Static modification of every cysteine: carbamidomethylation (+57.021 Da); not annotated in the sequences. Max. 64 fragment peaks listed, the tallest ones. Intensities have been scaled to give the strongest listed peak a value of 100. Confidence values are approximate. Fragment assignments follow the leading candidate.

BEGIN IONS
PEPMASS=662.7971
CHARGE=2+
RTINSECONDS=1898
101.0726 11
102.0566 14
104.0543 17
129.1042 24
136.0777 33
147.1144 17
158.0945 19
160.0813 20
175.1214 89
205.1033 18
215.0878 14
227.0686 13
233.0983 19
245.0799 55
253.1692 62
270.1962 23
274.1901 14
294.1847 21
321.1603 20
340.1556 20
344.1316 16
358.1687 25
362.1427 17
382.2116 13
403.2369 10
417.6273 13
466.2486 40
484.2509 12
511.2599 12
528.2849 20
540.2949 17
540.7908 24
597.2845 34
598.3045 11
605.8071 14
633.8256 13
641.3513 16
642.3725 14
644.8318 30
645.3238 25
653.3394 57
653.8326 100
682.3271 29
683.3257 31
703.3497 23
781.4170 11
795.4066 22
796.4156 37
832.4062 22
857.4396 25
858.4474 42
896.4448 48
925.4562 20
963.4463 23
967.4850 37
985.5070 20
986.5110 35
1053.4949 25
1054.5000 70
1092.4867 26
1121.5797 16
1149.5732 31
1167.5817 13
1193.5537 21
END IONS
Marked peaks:
175.1214,y1
136.0777,imm(Y)
1092.4867,y8
963.4463,y7
832.4062,y6
1193.5537,y9
233.0983,b2
158.0945,y1-NH3
205.1033,a2
540.2949,y4
362.1427,b3
104.0543,imm(M)
344.1316,b3-H2O
274.1901,y2
215.0878,b2-H2O
102.0566,imm(E)
403.2369,y3
Sequence: MTEMEYHEVR - 0.99
Molecular formula: C55H85N15O19S2
Theoretical neutral mass: 1323.5588 Da
Precursor mass error: +15.8 ppm
Matched intensity: 23%
Protein: Endonuclease MutS2 (mutS2, A0AAW9JPK1)
Position in protein: 531-540
Protein's organism: Carnobacterium maltaromaticum
Neutral mass: 1323.580 Da
Probably co-isolated: LREEISEQYR (2+), giving b2 270.1962, y3 466.2486, b4 528.2849, y5 682.3271, y6 795.4066, b8 985.5070, y8 1053.4949

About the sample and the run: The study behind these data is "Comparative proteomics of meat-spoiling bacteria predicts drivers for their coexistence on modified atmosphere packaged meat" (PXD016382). The sample: material: bacterial cells; medium: meat simulation medium; time: exponential growth phase. Proteolysis was carried out with trypsin. Instrument: Q Exactive HF-X, HCD.